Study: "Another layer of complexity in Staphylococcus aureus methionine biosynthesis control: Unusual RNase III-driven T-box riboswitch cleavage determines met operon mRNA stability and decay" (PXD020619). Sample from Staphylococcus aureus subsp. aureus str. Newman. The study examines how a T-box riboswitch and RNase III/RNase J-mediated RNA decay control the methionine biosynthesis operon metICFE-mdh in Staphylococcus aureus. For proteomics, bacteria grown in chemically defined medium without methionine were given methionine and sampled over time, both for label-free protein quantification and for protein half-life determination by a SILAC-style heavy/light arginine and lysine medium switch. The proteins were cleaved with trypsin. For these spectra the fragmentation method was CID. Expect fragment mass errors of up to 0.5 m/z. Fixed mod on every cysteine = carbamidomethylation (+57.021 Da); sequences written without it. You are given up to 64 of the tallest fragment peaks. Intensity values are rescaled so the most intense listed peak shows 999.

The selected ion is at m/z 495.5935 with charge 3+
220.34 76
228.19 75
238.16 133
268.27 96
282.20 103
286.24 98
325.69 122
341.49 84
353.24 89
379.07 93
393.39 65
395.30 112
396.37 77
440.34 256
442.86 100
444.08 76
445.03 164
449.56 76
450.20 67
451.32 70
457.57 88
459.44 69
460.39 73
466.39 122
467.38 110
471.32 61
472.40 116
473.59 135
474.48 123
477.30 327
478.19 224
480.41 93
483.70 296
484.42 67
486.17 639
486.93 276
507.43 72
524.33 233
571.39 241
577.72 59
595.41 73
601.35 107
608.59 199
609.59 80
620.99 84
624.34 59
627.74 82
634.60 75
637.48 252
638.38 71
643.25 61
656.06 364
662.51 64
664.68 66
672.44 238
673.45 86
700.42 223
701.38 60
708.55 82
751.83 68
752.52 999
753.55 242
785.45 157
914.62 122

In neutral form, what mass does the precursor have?
Multiplying (m/z − 1.00728) by 3 gives a neutral mass of 1483.759 Da.

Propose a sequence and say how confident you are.
  SLRDEALEMHKR (confident)

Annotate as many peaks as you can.
b11 2+ = 656.06, y3 = 440.34, y4 = 571.39, b6 = 672.44, y5 = 700.42, b7 = 785.45, b8 = 914.62, b4 = 472.40, b5 = 601.35, y7 2+ = 442.86, y2-NH3 or y4 2+ = 286.24, b6 iso1 = 673.45, y8 2+ = 507.43, b7 2+ = 393.39, y5 iso1 = 701.38

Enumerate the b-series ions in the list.
b4, b5, b6, b7, b8 and b11.

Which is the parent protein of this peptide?
NADP-dependent malic enzyme, malate dehydrogenase (maeB, A0A0H3K8Z1), residues 2 to 13.